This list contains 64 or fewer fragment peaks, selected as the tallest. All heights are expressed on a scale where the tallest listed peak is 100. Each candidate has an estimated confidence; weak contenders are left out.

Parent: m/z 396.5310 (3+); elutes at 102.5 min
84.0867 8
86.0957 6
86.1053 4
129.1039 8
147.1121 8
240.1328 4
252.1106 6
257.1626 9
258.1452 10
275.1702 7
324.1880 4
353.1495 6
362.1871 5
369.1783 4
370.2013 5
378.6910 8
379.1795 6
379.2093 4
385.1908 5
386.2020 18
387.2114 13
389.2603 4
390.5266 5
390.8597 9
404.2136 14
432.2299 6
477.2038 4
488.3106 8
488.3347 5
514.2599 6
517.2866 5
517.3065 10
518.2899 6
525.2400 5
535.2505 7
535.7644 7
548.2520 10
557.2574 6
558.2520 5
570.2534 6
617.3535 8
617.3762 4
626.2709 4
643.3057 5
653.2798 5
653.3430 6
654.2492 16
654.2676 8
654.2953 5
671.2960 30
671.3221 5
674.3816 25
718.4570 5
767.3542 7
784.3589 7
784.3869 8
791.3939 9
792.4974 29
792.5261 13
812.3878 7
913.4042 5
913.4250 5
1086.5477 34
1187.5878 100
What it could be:
1) (+57.02)-TGHFGNLEQK | 0.35
2) TGH(+57.02)FGNLEQK | 0.35
3) other | 0.30
Same sequence; the site is what is uncertain.
Measured neutral mass: 1186.571 Da
Assignments (top candidate):
m/z 147.1121: y(1)+
m/z 275.1702: y(2)+
m/z 404.2136: y(3)+
m/z 517.3065: y(4)+
m/z 557.2574: b(5)+
m/z 671.2960: b(6)+
m/z 784.3869: b(7)+
m/z 913.4250: b(8)+
m/z 129.1039: y(1)-H2O+
m/z 257.1626: y(2)-H2O+
m/z 258.1452: y(2)-NH3+
m/z 386.2020: y(3)-H2O+
m/z 653.2798: b(6)-H2O+
m/z 654.2676: b(6)-NH3+
m/z 767.3542: b(7)-NH3+
m/z 390.5266: precursor-H2O+++
m/z 390.8597: precursor-NH3+++
m/z 1187.5878: precursor+
m/z 432.2299: FGNL internal
m/z 86.0957: imm L/I

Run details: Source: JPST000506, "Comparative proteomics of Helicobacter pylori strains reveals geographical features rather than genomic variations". Recorded for this sample: organism: Helicobacter pylori. Digestion: trypsin.